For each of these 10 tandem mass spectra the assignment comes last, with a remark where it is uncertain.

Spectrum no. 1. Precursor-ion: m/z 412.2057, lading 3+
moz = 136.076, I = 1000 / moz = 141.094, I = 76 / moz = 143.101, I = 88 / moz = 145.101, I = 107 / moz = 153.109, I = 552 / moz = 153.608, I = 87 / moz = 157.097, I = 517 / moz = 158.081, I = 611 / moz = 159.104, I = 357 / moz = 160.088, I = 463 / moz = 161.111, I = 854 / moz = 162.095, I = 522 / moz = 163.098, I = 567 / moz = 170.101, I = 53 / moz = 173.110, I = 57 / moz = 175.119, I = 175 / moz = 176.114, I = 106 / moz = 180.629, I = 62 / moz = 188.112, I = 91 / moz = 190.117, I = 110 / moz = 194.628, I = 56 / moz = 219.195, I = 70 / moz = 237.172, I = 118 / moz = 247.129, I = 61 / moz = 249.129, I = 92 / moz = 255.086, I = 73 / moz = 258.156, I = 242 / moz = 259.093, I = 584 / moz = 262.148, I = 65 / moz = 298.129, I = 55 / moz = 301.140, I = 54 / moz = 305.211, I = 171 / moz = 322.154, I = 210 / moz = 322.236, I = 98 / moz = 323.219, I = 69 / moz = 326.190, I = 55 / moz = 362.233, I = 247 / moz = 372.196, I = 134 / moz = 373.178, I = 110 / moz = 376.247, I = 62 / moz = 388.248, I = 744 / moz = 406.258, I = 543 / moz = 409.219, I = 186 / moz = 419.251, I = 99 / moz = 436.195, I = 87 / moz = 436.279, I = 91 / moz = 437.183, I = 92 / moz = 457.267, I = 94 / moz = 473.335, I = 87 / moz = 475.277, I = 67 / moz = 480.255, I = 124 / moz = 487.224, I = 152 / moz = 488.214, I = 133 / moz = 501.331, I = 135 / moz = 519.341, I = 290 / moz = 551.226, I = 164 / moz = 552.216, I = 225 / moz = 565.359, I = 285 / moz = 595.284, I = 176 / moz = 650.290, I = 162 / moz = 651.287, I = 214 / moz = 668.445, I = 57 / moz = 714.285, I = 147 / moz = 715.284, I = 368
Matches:
* [iTRAQ8plex]-TSM[Oxidation]DAFSR	90%
Precursor error: -1.1 ppm; Bond coverage: 6 of 7; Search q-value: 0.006; Taxon: Phaeodactylum tricornutum; Neutral mass: 1233.595 Da; Residues whose order the peaks leave open: S2-M3
Annotated peaks: {"y1": 175.119, "y2": 262.148, "intact tag": 305.211, "b1": 406.258, "y3": 409.219, "b2-18": 475.277, "y4": 480.255, "y5": 595.284}

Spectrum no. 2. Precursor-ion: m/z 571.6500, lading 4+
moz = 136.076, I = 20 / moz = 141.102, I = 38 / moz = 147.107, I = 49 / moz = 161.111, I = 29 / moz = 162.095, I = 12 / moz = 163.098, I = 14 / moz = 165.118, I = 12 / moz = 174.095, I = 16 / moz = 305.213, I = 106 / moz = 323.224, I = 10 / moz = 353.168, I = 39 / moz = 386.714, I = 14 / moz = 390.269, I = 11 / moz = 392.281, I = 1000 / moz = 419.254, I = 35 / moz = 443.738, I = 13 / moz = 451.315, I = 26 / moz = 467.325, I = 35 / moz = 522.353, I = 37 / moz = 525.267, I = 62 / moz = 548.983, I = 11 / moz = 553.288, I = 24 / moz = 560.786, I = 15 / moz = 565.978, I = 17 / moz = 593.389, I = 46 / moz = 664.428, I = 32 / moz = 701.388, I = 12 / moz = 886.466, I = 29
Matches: no confident match
Neutral mass: 2282.571 Da

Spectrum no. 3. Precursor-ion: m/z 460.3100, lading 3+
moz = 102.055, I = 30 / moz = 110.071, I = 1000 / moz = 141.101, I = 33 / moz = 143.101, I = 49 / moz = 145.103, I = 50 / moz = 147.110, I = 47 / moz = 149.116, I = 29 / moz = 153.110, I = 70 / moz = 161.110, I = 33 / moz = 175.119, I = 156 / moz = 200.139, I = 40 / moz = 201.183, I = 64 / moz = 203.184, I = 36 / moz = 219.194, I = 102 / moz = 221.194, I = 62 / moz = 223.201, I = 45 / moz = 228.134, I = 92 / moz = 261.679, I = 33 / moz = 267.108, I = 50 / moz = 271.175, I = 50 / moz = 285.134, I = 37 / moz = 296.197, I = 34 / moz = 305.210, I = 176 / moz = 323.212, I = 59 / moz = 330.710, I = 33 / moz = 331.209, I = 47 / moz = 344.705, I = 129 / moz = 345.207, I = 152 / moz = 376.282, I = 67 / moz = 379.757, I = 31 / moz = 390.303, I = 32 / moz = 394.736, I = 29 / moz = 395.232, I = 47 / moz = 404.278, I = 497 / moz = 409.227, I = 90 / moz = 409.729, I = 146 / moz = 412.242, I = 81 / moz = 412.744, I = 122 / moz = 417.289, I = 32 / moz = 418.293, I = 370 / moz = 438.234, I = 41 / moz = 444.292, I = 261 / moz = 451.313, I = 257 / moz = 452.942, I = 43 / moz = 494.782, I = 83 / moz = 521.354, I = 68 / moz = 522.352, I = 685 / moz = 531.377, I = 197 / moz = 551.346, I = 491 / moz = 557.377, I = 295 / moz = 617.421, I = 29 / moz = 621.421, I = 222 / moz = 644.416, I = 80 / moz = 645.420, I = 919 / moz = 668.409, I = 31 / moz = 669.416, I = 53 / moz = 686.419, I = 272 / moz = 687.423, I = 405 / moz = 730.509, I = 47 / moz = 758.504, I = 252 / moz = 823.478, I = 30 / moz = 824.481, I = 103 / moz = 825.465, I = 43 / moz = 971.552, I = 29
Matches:
* [iTRAQ8plex]-ILNIVAK[iTRAQ8plex]	90%
Precursor error: -6.3 ppm; Bond coverage: 6 of 6; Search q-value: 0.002; Taxon: Phaeodactylum tricornutum; Neutral mass: 1377.908 Da; Residues whose order the peaks leave open: none
Annotated peaks: {"y2^2+": 261.679, "intact tag": 305.210, "a1": 390.303, "b1": 418.293, "y1": 451.313, "y2": 522.352, "b2": 531.377, "a3": 617.421, "y3": 621.421, "b3": 645.420, "a4": 730.509, "b4": 758.504}

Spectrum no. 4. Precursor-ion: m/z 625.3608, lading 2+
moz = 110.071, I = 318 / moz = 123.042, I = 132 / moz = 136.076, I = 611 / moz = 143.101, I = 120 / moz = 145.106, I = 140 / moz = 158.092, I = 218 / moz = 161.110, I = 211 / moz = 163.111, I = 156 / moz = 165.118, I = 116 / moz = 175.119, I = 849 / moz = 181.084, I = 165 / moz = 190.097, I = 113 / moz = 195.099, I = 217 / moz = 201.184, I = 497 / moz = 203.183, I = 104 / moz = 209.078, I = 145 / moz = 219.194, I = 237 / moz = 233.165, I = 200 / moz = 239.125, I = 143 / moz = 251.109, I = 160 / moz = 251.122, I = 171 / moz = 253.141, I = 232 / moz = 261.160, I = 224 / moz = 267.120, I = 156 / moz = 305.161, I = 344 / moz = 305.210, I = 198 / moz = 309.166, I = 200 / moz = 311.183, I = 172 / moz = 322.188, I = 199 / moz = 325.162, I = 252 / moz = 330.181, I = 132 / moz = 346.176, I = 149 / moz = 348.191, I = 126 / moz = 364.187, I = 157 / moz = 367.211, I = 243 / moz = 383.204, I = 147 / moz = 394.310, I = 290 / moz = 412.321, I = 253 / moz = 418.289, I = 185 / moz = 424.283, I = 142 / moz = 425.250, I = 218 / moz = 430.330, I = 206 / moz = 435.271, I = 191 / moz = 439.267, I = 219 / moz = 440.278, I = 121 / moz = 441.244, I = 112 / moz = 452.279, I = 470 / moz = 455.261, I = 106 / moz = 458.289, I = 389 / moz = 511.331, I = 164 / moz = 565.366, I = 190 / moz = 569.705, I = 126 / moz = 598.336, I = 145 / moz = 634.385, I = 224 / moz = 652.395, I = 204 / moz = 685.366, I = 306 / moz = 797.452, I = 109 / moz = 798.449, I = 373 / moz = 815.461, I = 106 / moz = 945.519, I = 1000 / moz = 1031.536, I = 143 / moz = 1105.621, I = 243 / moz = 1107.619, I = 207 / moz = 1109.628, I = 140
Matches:
* [iTRAQ8plex]-FLSYLFR	95%
Precursor error: -8.2 ppm; Bond coverage: 6 of 6; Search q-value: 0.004; Taxon: Phaeodactylum tricornutum; Neutral mass: 1248.707 Da; Residues whose order the peaks leave open: none
Annotated peaks: {"imm(Y)": 136.076, "y1-17": 158.092, "y1": 175.119, "y2-17": 305.161, "intact tag": 305.210, "y2": 322.188, "internal LSY-18": 346.176, "internal LSY": 364.187, "a1": 424.283, "y3": 435.271, "b1": 452.279, "b2": 565.366, "y4": 598.336, "b3-18": 634.385, "b3": 652.395, "y5": 685.366, "b4-18": 797.452, "y6": 798.449, "b4": 815.461}

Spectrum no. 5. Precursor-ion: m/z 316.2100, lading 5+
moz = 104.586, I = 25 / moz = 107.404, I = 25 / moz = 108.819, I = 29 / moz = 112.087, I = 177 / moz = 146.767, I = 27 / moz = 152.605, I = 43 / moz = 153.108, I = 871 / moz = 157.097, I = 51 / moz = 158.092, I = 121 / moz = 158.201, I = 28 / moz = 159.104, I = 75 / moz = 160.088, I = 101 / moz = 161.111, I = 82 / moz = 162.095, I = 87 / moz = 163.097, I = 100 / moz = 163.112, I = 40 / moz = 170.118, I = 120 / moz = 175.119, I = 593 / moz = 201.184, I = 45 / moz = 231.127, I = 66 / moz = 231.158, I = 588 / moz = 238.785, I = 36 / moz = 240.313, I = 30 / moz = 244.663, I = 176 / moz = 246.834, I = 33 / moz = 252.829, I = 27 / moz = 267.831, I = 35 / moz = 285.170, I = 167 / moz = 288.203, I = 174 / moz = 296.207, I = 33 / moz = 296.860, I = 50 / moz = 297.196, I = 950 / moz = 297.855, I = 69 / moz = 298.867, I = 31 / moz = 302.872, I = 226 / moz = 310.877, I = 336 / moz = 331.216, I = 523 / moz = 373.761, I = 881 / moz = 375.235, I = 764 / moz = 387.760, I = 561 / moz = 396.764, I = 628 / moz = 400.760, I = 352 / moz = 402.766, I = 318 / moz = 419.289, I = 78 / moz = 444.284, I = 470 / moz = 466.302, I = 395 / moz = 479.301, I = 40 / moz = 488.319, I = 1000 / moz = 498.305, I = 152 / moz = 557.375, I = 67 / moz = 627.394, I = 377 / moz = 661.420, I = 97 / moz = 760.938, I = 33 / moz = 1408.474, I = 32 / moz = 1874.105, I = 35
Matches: none found
Neutral mass: 1576.014 Da

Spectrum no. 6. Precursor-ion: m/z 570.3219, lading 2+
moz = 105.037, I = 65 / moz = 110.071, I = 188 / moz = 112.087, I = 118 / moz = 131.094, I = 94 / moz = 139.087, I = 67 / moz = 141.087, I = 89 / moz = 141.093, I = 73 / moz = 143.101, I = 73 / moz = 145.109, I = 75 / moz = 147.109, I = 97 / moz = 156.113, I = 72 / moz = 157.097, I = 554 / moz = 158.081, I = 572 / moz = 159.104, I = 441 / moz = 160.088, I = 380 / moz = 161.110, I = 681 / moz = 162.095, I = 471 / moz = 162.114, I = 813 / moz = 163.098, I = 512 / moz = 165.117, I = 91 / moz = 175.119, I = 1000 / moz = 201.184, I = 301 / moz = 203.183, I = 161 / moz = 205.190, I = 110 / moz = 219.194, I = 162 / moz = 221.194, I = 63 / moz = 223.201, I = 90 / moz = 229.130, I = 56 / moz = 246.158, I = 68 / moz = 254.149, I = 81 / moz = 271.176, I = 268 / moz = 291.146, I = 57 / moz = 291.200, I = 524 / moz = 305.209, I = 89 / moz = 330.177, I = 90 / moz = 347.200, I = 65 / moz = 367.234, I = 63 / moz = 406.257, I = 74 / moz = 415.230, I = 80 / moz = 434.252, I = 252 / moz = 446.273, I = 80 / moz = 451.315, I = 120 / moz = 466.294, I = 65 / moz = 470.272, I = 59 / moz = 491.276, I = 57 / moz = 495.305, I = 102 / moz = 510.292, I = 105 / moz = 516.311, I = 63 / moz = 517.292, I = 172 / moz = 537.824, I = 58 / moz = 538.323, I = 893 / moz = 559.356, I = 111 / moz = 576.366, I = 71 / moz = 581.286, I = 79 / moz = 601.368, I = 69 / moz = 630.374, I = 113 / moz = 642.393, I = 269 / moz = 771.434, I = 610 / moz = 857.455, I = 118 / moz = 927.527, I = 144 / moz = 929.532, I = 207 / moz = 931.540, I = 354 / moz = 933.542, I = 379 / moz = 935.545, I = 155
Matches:
* [iTRAQ8plex]-EM[Oxidation]IVTAR	90%
Precursor error: -2.7 ppm; Bond coverage: 6 of 6; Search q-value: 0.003; Taxon: Phaeodactylum tricornutum; Neutral mass: 1138.629 Da; Residues whose order the peaks leave open: none
Annotated peaks: {"imm(R-17)": 112.087, "y1": 175.119, "y2-17": 229.130, "y2": 246.158, "y5-18^2+": 271.176, "y3-17": 330.177, "y3": 347.200, "a1": 406.257, "b1": 434.252, "y4": 446.273, "b2-64": 517.292, "prec-64^2+": 538.323, "y5": 559.356, "b2": 581.286, "b3-64": 630.374, "y6-64": 642.393}

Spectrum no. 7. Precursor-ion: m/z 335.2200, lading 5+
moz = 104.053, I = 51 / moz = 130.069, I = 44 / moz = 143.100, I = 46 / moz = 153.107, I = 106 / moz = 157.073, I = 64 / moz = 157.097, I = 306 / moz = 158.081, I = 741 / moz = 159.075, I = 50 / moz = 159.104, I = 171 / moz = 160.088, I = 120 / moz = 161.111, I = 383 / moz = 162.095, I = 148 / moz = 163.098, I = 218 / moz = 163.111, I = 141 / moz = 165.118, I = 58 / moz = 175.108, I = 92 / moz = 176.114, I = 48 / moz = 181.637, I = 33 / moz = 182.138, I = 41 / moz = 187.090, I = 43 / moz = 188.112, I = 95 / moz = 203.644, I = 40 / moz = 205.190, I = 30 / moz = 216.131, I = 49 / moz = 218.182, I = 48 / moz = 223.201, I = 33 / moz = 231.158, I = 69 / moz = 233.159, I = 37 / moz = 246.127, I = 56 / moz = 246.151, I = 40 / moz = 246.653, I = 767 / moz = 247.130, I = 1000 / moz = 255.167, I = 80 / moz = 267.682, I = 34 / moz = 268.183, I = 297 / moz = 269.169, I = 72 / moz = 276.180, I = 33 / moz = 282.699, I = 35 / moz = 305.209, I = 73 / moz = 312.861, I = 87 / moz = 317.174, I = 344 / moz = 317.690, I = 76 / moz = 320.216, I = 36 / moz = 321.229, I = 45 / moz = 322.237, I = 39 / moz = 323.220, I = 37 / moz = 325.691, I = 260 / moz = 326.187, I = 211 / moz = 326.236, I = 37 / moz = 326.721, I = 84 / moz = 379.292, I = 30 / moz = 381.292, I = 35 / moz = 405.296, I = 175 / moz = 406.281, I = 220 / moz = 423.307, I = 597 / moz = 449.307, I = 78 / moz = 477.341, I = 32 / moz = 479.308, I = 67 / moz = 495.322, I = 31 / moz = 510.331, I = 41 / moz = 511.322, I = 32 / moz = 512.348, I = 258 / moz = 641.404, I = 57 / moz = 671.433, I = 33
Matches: unknown
Neutral mass: 1671.064 Da

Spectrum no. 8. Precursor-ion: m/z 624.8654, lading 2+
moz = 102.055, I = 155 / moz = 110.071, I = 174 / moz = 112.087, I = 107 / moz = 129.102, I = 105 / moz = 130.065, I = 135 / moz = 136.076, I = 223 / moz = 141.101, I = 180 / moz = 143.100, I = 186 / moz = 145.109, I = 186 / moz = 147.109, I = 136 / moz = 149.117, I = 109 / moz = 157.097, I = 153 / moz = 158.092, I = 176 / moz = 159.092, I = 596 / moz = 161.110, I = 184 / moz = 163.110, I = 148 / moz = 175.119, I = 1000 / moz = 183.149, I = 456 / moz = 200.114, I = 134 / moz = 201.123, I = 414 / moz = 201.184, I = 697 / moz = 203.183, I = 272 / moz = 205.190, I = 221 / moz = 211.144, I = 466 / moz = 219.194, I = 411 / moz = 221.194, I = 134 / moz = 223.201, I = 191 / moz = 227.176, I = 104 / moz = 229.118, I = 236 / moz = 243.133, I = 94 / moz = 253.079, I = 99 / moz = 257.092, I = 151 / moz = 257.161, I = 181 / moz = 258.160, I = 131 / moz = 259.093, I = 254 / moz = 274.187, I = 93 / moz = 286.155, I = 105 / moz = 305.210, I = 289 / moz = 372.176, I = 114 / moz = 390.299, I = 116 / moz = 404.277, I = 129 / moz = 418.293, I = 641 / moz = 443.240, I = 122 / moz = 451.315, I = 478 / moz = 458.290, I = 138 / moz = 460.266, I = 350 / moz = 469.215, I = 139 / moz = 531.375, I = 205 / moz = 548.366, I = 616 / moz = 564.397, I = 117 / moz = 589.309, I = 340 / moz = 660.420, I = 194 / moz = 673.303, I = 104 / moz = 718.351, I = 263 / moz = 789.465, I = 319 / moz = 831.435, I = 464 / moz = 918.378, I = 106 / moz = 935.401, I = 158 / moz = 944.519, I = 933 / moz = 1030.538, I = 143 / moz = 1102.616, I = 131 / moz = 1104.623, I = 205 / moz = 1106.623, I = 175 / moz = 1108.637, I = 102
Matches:
* [iTRAQ8plex]-LLEEWVR	90%
Precursor error: -1.5 ppm; Bond coverage: 6 of 6; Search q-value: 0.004; Taxon: Phaeodactylum tricornutum; Neutral mass: 1247.716 Da; Residues whose order the peaks leave open: none
Annotated peaks: {"imm(E)": 102.055, "imm(R-17)": 112.087, "y1-17": 158.092, "imm(W)": 159.092, "y1": 175.119, "y2-17": 257.161, "y2": 274.187, "y4-18^2+": 286.155, "intact tag": 305.210, "internal LEE": 372.176, "a1": 390.299, "b1": 418.293, "y3-17": 443.240, "y3": 460.266, "b2": 531.375, "y4": 589.309, "b3": 660.420, "y5": 718.351, "b4": 789.465, "y6": 831.435}

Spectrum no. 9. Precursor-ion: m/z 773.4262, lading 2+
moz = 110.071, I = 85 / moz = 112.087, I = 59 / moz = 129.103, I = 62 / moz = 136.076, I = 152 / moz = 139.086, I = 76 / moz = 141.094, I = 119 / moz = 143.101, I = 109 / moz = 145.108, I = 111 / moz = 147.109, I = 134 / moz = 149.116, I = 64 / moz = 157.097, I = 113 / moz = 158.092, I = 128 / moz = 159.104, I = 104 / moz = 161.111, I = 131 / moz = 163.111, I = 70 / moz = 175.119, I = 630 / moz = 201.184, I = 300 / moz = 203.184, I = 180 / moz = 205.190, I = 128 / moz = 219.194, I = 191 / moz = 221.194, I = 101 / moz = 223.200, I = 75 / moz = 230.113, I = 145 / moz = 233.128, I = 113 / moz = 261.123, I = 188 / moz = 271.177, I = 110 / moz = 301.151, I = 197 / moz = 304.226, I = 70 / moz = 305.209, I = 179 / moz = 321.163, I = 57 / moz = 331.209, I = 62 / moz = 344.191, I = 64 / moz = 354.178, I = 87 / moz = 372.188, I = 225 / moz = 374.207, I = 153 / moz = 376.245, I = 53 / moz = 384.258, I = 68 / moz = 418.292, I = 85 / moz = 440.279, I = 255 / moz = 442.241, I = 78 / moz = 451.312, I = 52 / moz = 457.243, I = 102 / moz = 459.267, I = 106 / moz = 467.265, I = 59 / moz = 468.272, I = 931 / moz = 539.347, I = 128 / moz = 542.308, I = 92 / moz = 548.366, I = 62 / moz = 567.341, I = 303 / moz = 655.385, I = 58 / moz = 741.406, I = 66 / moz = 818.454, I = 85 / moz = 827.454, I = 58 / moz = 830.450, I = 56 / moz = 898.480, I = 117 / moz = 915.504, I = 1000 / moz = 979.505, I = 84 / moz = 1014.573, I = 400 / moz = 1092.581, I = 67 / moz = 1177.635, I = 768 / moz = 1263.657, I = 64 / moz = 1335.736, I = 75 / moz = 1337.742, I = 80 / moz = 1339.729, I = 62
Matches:
* [iTRAQ8plex]-YVPYLM[Oxidation]QGVR	85%
* something unlisted	15%
Precursor error: +3.3 ppm; Bond coverage: 6 of 9; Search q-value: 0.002; Taxon: Phaeodactylum tricornutum; Neutral mass: 1544.838 Da; Residues whose order the peaks leave open: P3-Y4, L5-M6, G8-V9
Annotated peaks: {"imm(R-17)": 112.087, "imm(Y)": 136.076, "y1-17": 158.092, "y1": 175.119, "y3": 331.209, "internal PYL": 374.207, "a1": 440.279, "y4-17": 442.241, "y4": 459.267, "b1": 468.272, "a2": 539.347, "y5-64": 542.308, "b2": 567.341, "y6-64": 655.385, "y7-64": 818.454, "b4": 827.454, "y8-64": 915.504, "y8": 979.505, "y9-64": 1014.573}

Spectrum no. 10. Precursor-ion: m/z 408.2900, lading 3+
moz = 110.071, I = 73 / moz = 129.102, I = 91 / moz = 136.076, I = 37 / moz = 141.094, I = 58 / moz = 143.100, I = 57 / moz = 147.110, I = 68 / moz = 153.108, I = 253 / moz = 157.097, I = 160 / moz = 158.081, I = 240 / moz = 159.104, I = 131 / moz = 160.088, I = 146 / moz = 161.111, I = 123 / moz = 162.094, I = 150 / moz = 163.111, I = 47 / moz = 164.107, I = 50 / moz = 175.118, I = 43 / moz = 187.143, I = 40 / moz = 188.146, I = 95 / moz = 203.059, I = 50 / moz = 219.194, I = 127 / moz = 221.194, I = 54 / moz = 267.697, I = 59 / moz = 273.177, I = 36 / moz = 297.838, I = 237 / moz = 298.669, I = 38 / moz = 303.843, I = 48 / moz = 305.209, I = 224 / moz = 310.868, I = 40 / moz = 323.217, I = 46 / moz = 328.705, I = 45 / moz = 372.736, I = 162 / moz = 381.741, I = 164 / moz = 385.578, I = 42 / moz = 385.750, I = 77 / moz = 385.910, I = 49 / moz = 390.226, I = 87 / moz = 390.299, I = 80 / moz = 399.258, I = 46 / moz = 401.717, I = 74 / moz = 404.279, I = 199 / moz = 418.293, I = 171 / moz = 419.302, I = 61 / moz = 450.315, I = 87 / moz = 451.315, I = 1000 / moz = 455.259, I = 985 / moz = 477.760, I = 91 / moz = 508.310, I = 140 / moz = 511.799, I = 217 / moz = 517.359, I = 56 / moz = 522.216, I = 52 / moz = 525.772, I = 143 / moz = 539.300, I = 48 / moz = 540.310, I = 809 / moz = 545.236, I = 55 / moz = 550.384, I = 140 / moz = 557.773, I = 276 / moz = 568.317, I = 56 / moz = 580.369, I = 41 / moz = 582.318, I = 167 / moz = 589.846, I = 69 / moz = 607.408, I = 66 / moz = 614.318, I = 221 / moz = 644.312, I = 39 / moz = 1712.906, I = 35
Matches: no reliable match
Neutral mass: 1221.848 Da

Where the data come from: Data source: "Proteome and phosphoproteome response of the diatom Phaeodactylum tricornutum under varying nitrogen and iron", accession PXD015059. Species: Phaeodactylum tricornutum. Protein cleavage by trypsin. The data come from LTQ Orbitrap Velos.